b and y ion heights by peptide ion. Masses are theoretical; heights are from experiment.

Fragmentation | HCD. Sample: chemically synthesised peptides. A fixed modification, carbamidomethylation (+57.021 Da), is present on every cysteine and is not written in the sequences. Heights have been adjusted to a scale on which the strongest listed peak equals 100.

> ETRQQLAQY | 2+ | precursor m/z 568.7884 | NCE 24
182.0812 26 [y1] | 231.0975 2 [b2] | 310.1397 43 [y2]
322.1616 2 [b5²⁺] | 378.7036 14 [b6²⁺] | 381.1768 17 [y3]
387.1987 4 [b3] | 414.2221 24 [b7²⁺] | 478.2514 61 [b8²⁺]
494.2609 5 [y4] | 515.2573 4 [b4] | 643.3158 19 [b5]
750.3781 1 [y6] | 756.3999 53 [b6] | 827.4370 100 [b7]
906.4792 3 [y7] | 955.4955 30 [b8]

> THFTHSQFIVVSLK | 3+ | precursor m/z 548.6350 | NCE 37
147.1128 70 [y1] | 239.1139 100 [b2] | 260.1969 34 [y2]
312.6481 16 [b5²⁺] | 347.2289 54 [y3] | 356.1641 13 [b6²⁺]
386.1823 33 [b3] | 420.1934 43 [b7²⁺] | 446.2973 39 [y4]
487.2299 15 [b4] | 493.7276 77 [b8²⁺] | 545.3657 47 [y5]
550.2696 36 [b9²⁺] | 579.3375 19 [y10²⁺] | 599.8038 10 [b10²⁺]
624.2889 8 [b5] | 629.8613 7 [y11²⁺] | 658.4498 25 [y6]
703.3956 3 [y12²⁺] | 711.3209 9 [b6] | 805.5182 32 [y7]
839.3795 16 [b7] | 933.5768 9 [y8] | 986.4479 19 [b8]
1020.6088 16 [y9] | 1099.5320 11 [b9]

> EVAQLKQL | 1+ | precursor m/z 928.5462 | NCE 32
229.1183 45 [b2] | 260.1605 21 [y2] | 300.1554 26 [b3]
388.2554 84 [y3] | 428.2140 100 [b4] | 501.3395 21 [y4]
541.2980 65 [b5] | 669.3930 17 [b6] | 700.4352 33 [y6]
797.4516 61 [b7]

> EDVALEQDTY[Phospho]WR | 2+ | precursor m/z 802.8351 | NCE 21
175.1190 31 [y1] | 344.1452 23 [b3] | 415.1823 63 [b4]
528.2664 53 [b5] | 631.2661 23 [y9²⁺] | 657.3090 30 [b6]
680.8003 21 [y10²⁺] | 738.3138 23 [y11²⁺] | 785.3676 24 [b7]
820.3026 33 [y5] | 948.3611 26 [y6] | 1077.4037 100 [y7]
1190.4878 89 [y8] | 1261.5249 23 [y9]

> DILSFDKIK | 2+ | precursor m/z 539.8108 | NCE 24
147.1128 18 [y1] | 229.1183 72 [b2] | 260.1969 5 [y2]
342.2024 24 [b3] | 369.2133 1 [y6²⁺] | 388.2918 12 [y3]
425.7553 70 [y7²⁺] | 429.2344 13 [b4] | 482.2973 18 [y8²⁺]
503.3188 15 [y4] | 576.3028 1 [b5] | 650.3872 41 [y5]
691.3297 5 [b6] | 737.4192 100 [y6] | 819.4247 4 [b7]
850.5033 92 [y7] | 932.5088 20 [b8]

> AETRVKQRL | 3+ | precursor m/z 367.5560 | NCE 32
132.1019 2 [y1] | 201.0870 8 [b2] | 288.2030 4 [y2]
400.2667 4 [y6²⁺] | 416.2616 15 [y3] | 450.7905 100 [y7²⁺]
515.3118 77 [y8²⁺] | 544.3566 15 [y4] | 643.4250 15 [y5]

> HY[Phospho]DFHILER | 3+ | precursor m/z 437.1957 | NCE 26
175.1190 28 [y1] | 304.1616 11 [y2] | 334.1979 37 [y5²⁺]
381.0959 4 [b2] | 390.6287 68 [b5²⁺] | 407.7321 61 [y6²⁺]
417.2456 79 [y3] | 447.1707 13 [b6²⁺] | 496.1228 56 [b3]
530.3297 100 [y4] | 568.2341 4 [b8²⁺] | 586.7604 29 [y8²⁺]
643.1912 21 [b4] | 667.3886 4 [y5] | 780.2501 23 [b5]

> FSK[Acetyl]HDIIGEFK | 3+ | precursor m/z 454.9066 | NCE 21
147.1128 5 [y1] | 235.1077 7 [b2] | 271.6397 10 [b4²⁺]
294.1812 36 [y2] | 297.1683 9 [y5²⁺] | 329.1532 23 [b5²⁺]
353.7103 1 [y6²⁺] | 385.6952 31 [b6²⁺] | 405.2133 1 [b3]
442.2372 11 [b7²⁺] | 479.7533 10 [y8²⁺] | 480.2453 64 [y4]
535.2693 12 [b9²⁺] | 542.2722 3 [b4] | 564.8060 41 [y9²⁺]
593.3293 59 [y5] | 608.3220 100 [y10²⁺] | 657.2991 18 [b5]
706.4134 10 [y6] | 770.3832 29 [b6] | 821.4404 7 [y7]
883.4672 3 [b7] | 958.4993 2 [y8] | 1069.5312 4 [b9]

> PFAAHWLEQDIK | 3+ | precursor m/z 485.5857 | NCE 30
147.1128 56 [y1] | 245.1284 19 [b2] | 252.1448 1 [y4²⁺]
260.1969 100 [y2] | 262.6344 10 [b5²⁺] | 316.1656 17 [b3]
355.6741 23 [b6²⁺] | 375.2238 8 [y3] | 387.2027 17 [b4]
412.2161 7 [b7²⁺] | 476.7374 16 [b8²⁺] | 503.2824 11 [y4]
524.2616 49 [b5] | 534.7773 32 [y8²⁺] | 540.7667 9 [b9²⁺]
570.2958 11 [y9²⁺] | 598.2802 28 [b10²⁺] | 605.8144 30 [y10²⁺]
632.3250 36 [y5] | 679.3486 57 [y11²⁺] | 710.3409 13 [b6]
745.4091 48 [y6] | 823.4250 10 [b7] | 931.4883 41 [y7]
1068.5472 5 [y8] | 1139.5844 3 [y9] | 1195.5531 6 [b10]

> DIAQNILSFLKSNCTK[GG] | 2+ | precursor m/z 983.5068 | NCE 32
229.1183 39 [b2] | 261.1557 36 [y1] | 300.1554 25 [b3]
362.2034 36 [y2] | 428.2140 13 [b4] | 522.2341 17 [y3]
542.2569 47 [b5] | 636.2770 12 [y4] | 655.3409 55 [b6]
656.3399 7 [y10²⁺] | 723.3090 31 [y5] | 768.4250 11 [b7]
851.4040 64 [y6] | 964.4880 33 [y7] | 1111.5564 33 [y8]
1198.5885 88 [y9] | 1311.6726 100 [y10] | 1424.7566 27 [y11]
1538.7996 21 [y12]

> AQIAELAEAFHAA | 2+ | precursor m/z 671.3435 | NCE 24
200.1030 100 [b2] | 298.1510 14 [y3] | 313.1870 47 [b3]
384.2242 19 [b4] | 445.2194 14 [y4] | 513.2667 17 [b5]
516.2565 17 [y5] | 571.7957 6 [y11²⁺] | 591.3011 5 [b11²⁺]
626.3508 14 [b6] | 626.8196 7 [b12²⁺] | 645.2991 25 [y6]
697.3879 9 [b7] | 716.3362 43 [y7] | 826.4305 7 [b8]
829.4203 33 [y8] | 897.4677 6 [b9] | 958.4629 39 [y9]
1029.5000 73 [y10] | 1142.5841 56 [y11]

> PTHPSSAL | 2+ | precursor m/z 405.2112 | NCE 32
132.1019 100 [y1] | 199.1077 2 [b2] | 203.1390 25 [y2]
217.1133 2 [b4²⁺] | 260.6294 18 [b5²⁺] | 304.1454 18 [b6²⁺]
336.1666 49 [b3] | 339.6639 2 [b7²⁺] | 377.2031 1 [y4]
433.2194 2 [b4] | 474.2558 12 [y5] | 520.2514 8 [b5]
607.2834 25 [b6] | 678.3206 22 [b7] | 712.3624 2 [y7]

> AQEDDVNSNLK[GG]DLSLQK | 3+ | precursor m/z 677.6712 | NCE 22
147.1128 3 [y1] | 200.1030 37 [b2] | 275.1714 3 [y2]
329.1456 7 [b3] | 388.2554 2 [y3] | 444.1725 1 [b4]
473.2718 4 [y7²⁺] | 475.2875 6 [y4] | 529.8138 3 [y8²⁺]
559.1995 2 [b5] | 586.8353 2 [y9²⁺] | 588.3715 3 [y5]
630.3513 4 [y10²⁺] | 658.2679 2 [b6] | 687.3728 8 [y11²⁺]
703.3985 9 [y6] | 736.9070 5 [y12²⁺] | 794.4205 6 [y13²⁺]
851.9340 20 [y14²⁺] | 916.4553 100 [y15²⁺] | 945.5364 6 [y7]
1058.6205 2 [y8] | 1172.6633 1 [y9] | 1259.6954 2 [y10]
1373.7383 2 [y11]